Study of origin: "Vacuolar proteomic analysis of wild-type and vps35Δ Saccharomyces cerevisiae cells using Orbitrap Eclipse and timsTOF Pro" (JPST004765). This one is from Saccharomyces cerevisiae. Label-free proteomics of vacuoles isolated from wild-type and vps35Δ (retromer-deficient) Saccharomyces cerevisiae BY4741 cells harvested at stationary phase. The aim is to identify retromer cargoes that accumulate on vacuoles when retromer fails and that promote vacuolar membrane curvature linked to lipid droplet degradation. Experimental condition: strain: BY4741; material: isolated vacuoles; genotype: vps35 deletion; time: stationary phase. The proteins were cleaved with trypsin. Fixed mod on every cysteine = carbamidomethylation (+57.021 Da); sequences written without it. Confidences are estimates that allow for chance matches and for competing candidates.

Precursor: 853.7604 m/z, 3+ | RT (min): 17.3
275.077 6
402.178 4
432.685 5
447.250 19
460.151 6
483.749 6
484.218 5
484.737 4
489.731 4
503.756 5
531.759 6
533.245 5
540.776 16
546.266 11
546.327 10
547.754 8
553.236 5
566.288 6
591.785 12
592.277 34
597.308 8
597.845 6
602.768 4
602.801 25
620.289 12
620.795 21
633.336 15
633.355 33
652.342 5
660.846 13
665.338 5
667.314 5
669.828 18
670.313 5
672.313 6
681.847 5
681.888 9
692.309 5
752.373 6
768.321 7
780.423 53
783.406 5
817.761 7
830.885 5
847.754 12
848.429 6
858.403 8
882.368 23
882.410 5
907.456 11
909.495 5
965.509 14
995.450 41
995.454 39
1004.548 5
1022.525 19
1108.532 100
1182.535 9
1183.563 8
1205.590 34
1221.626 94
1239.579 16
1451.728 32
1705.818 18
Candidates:
#1 NTATQDHNIILVGCGGQFSVSGGVK [0.99]
Modifications: only the fixed ones | Molecular formula: C108H175N33O37S | Calculated mass: 2558.2547 Da | Mass error: +1.8 ppm | Cleavages seen: 13 of 24 | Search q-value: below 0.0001 | Protein: Guanine nucleotide exchange factor SRM1 (SRM1, P21827) | Protein positions: 443-467 | Order taken from the database: N1-H7, G16-Q17, S21-K25
Ion assignments:
275.08  GCG internal
432.69  b8-H2O(2+)
447.25  y5
546.27  b10-NH3(2+)
546.33  y6
591.79  y12(2+)
602.80  b11-NH3(2+)
620.29  y13(2+)
633.36  y7
652.34  b12-NH3(2+)
660.85  b12(2+)
669.83  y14(2+)
768.32  b7
780.42  y8
847.75  precursor-H2O(3+)
882.37  b8
965.51  y10
995.45  b9
1022.53  y11
1108.53  b10
1182.54  y12
1221.63  b11
1239.58  y13
1451.73  y15